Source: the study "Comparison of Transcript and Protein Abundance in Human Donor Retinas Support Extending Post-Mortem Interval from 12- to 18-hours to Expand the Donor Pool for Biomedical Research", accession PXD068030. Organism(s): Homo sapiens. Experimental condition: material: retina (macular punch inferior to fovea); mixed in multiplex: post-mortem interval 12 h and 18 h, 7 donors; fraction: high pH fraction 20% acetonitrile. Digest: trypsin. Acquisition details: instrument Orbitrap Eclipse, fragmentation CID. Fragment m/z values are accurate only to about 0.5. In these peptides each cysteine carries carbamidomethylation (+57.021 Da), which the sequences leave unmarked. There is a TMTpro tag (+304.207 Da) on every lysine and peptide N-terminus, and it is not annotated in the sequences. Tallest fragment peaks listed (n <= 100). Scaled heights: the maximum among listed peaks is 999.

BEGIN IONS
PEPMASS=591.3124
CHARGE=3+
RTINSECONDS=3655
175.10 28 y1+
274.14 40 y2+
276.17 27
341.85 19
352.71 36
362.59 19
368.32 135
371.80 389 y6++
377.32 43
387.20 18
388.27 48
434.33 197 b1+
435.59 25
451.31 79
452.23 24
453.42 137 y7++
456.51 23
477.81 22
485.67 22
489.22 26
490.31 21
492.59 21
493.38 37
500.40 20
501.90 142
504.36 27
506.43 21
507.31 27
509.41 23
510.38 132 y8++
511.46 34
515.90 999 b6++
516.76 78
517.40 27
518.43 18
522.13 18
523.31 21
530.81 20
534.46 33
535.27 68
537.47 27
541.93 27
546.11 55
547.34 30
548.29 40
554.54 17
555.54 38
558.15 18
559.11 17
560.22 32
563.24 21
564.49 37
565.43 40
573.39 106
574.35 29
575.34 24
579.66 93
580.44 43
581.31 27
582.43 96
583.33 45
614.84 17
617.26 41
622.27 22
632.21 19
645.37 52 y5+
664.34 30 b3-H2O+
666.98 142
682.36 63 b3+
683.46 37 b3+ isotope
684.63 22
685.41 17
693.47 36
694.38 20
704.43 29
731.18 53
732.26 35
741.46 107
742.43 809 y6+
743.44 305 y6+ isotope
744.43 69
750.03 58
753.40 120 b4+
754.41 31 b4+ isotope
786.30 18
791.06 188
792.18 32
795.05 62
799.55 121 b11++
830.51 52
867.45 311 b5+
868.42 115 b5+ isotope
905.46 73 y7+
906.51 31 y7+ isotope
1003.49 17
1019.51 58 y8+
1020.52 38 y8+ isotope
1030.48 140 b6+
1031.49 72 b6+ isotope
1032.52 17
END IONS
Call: EFTANYPEEIVR [high]
Error: +2.3 ppm; Intensity explained: 58%; Backbone bonds with an ion: 8 of 11; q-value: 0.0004; Precursor neutral mass: 1770.915 Da